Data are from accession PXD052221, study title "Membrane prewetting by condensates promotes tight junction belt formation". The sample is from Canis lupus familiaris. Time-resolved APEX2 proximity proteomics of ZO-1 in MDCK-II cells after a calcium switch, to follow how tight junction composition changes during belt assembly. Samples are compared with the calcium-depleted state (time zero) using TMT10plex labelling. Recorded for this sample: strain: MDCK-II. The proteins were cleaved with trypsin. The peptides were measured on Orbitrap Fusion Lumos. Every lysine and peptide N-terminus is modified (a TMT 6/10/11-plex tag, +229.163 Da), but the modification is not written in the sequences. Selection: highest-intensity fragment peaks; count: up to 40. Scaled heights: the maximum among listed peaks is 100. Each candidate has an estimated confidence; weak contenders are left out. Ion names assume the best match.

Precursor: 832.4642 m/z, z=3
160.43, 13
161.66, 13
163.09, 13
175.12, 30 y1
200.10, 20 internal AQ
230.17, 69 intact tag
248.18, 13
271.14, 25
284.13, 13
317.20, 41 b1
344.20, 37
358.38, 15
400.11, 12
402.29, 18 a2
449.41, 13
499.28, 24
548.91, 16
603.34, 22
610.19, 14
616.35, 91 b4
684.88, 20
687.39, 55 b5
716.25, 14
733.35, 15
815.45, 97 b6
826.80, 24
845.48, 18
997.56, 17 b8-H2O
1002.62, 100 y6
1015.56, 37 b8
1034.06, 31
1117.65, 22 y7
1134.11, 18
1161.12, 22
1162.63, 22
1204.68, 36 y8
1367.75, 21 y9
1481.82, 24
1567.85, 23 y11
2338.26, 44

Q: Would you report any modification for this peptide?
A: No reportable modification.

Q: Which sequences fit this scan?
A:
1. SLGEAQLSLYSDVEELKR, probability 99%

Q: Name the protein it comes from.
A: Cytoskeleton associated protein 4 (A0A8C0M8J0), residues 473 to 490 (shared; other genes: 3).

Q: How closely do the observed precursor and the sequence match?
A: A theoretical m/z of 832.4634 puts the error at +0.9 ppm.